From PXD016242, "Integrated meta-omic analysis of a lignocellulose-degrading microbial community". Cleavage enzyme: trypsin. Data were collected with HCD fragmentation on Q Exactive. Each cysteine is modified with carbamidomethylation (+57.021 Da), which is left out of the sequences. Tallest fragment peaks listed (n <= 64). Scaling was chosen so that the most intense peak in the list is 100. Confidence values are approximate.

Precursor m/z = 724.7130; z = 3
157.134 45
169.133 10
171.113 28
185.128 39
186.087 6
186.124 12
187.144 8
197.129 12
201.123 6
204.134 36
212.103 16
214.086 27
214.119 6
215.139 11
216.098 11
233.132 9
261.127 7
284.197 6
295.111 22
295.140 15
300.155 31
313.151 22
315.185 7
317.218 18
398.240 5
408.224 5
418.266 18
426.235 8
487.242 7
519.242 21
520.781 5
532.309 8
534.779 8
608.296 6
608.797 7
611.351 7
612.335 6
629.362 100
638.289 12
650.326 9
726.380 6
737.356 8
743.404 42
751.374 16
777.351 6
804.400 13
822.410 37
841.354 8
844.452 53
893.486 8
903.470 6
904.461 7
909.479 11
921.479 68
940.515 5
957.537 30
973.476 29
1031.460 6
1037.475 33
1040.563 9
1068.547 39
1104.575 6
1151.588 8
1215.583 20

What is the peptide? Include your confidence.
* ALVNDHTAVFM[+15.9949]LTNPNTLGK	firm

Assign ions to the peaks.
157.13: a_2; 171.11: int(AV); 185.13: b_2; 186.12: y_2-18; 187.14: int(LT-28); 197.13: int(LT-18); 201.12: y_4-17^2; 204.13: y_2; 212.10: int(NP); 214.12: int(VN); 215.14: int(LT); 216.10: int(TN); 233.13: int(M[+15.9949]L-28); 261.13: int(M[+15.9949]L); 284.20: b_3; 295.11: int(FM[+15.9949]); 295.14: int(TNP-18); 313.15: int(TNP); 315.19: y_6^2; 317.22: y_3; 398.24: b_4; 418.27: y_4; 426.24: int(LTNP); 532.31: y_5; 534.78: b_10^2; 608.30: b_11^2; 608.80: b_11^2 isotope; 611.35: y_6-18; 612.34: y_6-17; 629.36: y_6; 650.33: b_6; 726.38: y_7-17; 743.40: y_7; 751.37: b_7; 804.40: b_8-18; 822.41: b_8; 844.45: y_8; 893.49: a_9; 903.47: b_9-18; 904.46: b_9-17; 921.48: b_9; 940.52: y_9-17; 957.54: y_9; 1068.55: b_10; 1104.58: y_10; 1151.59: b_11-64; 1215.58: b_11

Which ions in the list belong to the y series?
y2, y3, y4, y5, y6, y7, y8, y9 and y10.

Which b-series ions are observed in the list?
b2, b3, b4, b6, b7, b8, b9, b10 and b11.

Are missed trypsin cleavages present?
No, none.

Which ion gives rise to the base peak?
m/z 629.362: y_6, the last 6 residues (PNTLGK), charge 1+.